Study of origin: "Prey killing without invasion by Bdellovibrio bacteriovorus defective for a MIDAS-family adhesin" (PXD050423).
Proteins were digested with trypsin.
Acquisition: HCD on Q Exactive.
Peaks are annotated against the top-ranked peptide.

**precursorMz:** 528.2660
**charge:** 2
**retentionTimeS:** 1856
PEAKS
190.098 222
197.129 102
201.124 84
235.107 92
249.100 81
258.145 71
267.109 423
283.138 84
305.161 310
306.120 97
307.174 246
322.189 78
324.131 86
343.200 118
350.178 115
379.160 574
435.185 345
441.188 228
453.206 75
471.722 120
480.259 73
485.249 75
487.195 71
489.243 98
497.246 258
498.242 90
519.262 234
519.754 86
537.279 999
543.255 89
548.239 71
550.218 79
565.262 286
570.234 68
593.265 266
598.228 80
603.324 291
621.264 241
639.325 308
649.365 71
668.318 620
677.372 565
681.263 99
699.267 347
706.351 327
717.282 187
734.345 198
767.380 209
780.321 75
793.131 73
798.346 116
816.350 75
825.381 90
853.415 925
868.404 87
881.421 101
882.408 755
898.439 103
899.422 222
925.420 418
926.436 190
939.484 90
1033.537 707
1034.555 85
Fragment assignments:
305.161 y2-NH3
322.189 y2
379.160 b4
471.722 y9++
519.262 parent-H2O++
519.754 parent-NH3++
550.218 b6
593.265 a7
603.324 y5-NH3
621.264 b7
677.372 y6
706.351 a8
734.345 b8
853.415 a9
868.404 y8-NH3
881.421 b9
925.420 y9-NH3
Matches:
1. LGADGNALFR with a sodium ion in place of a proton (+21.982 Da) (unlocalised) (high)
Precursor neutral mass: 1054.517 Da